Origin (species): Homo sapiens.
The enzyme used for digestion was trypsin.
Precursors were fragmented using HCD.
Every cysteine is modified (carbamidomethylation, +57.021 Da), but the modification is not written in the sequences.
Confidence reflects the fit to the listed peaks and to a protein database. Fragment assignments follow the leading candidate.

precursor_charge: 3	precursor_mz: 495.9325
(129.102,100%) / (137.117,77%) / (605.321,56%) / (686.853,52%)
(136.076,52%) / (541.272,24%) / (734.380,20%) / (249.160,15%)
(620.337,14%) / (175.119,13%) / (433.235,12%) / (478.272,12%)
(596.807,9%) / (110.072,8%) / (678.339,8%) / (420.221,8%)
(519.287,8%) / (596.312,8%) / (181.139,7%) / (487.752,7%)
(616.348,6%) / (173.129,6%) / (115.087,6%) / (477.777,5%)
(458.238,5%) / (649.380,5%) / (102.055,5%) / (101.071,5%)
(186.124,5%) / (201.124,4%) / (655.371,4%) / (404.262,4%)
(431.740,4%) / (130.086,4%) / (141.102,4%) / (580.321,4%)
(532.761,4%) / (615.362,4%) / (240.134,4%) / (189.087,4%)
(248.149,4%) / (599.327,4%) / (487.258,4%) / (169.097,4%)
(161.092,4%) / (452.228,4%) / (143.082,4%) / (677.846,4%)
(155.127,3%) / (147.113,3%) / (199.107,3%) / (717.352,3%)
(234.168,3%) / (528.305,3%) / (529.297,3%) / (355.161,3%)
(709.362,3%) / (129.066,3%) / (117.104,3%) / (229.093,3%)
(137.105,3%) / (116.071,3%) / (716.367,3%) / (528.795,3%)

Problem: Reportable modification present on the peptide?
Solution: No, nothing to report.

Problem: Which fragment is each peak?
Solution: y1 +R (175.12), y3 +YN (452.23), y4 +K (580.32), y5 +E (709.36), y6²⁺ +R (433.24), y8²⁺ +TD (541.27), y9²⁺ +K (605.32), y10²⁺ +Y (686.85), y10³⁺ (458.24), y8-NH3²⁺ (532.76), y9-H2O²⁺ (596.31), y9-NH3²⁺ (596.81), y10-H2O²⁺ (677.85), y10-NH3²⁺ (678.34), a2 (249.16), immonium E (102.06), immonium Y (136.08)

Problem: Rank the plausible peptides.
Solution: IYKTDREKYNR
Estimated confidence: confident, 99%